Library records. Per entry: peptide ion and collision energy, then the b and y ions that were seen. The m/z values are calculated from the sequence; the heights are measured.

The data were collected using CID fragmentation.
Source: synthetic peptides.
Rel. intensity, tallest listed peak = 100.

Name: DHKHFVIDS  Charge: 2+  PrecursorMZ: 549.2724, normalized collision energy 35
221.077		6 [y2]
253.093		13 [b2]
334.161		5 [y3]
359.182		2 [y6²⁺]
381.188		11 [b3]
382.696		12 [b6²⁺]
423.229		2 [y7²⁺]
433.229		6 [y4]
439.238		90 [b7²⁺]
491.759		53 [y8²⁺]
496.751		100 [b8²⁺]
518.247		15 [b4]
580.298		3 [y5]
665.315		8 [b5]
717.357		12 [y6]
764.384		33 [b6]
845.452		13 [y7]
877.468		14 [b7]

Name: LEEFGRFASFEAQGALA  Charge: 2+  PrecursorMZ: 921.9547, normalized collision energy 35
331.198		2 [y4]
372.177		2 [b3]
459.256		6 [y5]
475.740		2 [b8²⁺]
530.293		7 [y6]
634.325		2 [y12²⁺]
657.312		4 [b11²⁺]
659.336		10 [y7]
692.830		4 [b12²⁺]
732.367		8 [b6]
736.370		2 [y14²⁺]
756.859		14 [b13²⁺]
785.370		23 [b14²⁺]
800.891		5 [y15²⁺]
806.404		14 [y8]
820.889		99 [b15²⁺]
865.413		5 [y16²⁺]
877.431		100 [b16²⁺]
879.436		12 [b7]
893.436		14 [y9]
950.473		35 [b8]
964.473		3 [y10]
1037.505		15 [b9]
1111.542		3 [y11]
1184.573		28 [b10]
1267.643		2 [y12]
1313.616		23 [b11]
1324.664		4 [y13]
1384.653		14 [b12]
1471.733		2 [y14]
1512.712		14 [b13]
1569.733		1 [b14]
1640.770		3 [b15]

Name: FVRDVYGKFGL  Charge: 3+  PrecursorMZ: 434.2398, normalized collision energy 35
247.144		4 [b2]
259.640		17 [b4²⁺]
261.158		3 [y5²⁺]
309.174		16 [b5²⁺]
336.192		3 [y3]
342.689		37 [y6²⁺]
390.706		25 [b6²⁺]
392.224		6 [y7²⁺]
403.245		4 [b3]
419.216		12 [b7²⁺]
464.287		5 [y4]
518.272		17 [b4]
521.308		100 [y5]
527.788		44 [y9²⁺]
556.798		3 [b9²⁺]
577.322		14 [y10²⁺]
585.309		8 [b10²⁺]
617.341		43 [b5]
684.372		39 [y6]
780.404		3 [b6]
783.440		1 [y7]

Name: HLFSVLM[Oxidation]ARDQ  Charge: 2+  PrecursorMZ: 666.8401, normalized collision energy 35
251.150		54 [b2]
262.103		2 [y2]
398.219		13 [b3]
418.204		8 [y3]
422.723		1 [b7²⁺]
468.234		2 [y8²⁺]
485.251		6 [b4]
489.242		13 [y4]
536.292		12 [b9²⁺]
584.319		19 [b5]
593.805		34 [b10²⁺]
598.311		4 [y10²⁺]
636.277		22 [y5]
697.403		11 [b6]
749.361		29 [y6]
844.439		8 [b7]
848.429		11 [y7]
915.476		8 [b8]
935.461		42 [y8]
1071.577		3 [b9]
1082.530		100 [y9]
1186.604		6 [b10]
1195.614		8 [y10]

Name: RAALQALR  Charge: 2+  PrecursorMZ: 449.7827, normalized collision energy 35
175.119		84 [y1]
228.146		6 [b2]
244.153		3 [y4²⁺]
270.666		30 [b5²⁺]
288.203		8 [y2]
299.183		6 [b3]
300.695		3 [y5²⁺]
306.185		10 [b6²⁺]
336.214		4 [y6²⁺]
359.240		11 [y3]
362.727		2 [b7²⁺]
371.732		6 [y7²⁺]
412.267		18 [b4]
487.299		11 [y4]
540.325		38 [b5]
600.383		15 [y5]
611.362		74 [b6]
671.420		36 [y6]
724.446		100 [b7]
742.457		65 [y7]

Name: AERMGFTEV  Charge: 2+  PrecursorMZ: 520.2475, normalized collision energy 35
247.129		2 [y2]
346.663		1 [b6²⁺]
348.177		6 [y3]
357.188		6 [b3]
397.187		5 [b7²⁺]
461.708		100 [b8²⁺]
488.229		4 [b4]
495.245		1 [y4]
545.250		2 [b5]
683.307		3 [y6]
692.318		9 [b6]
793.366		10 [b7]
839.408		2 [y7]
922.409		8 [b8]

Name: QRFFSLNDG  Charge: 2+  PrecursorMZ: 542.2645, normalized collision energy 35
191.066		8 [y2]
285.167		8 [b2]
305.109		18 [y3]
390.214		3 [b6²⁺]
418.193		8 [y4]
432.235		5 [b3]
447.235		18 [b7²⁺]
478.235		2 [y8²⁺]
505.225		100 [y5]
579.304		27 [b4]
652.294		4 [y6]
666.336		12 [b5]
779.420		32 [b6]
799.362		10 [y7]
893.463		19 [b7]

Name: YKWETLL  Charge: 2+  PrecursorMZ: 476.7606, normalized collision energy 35
245.186		8 [y2]
292.166		28 [b2]
346.234		100 [y3]
354.671		1 [b5²⁺]
395.229		1 [y6²⁺]
411.213		24 [b6²⁺]
607.287		18 [b4]
661.356		30 [y5]
708.335		14 [b5]
789.451		5 [y6]
821.419		66 [b6]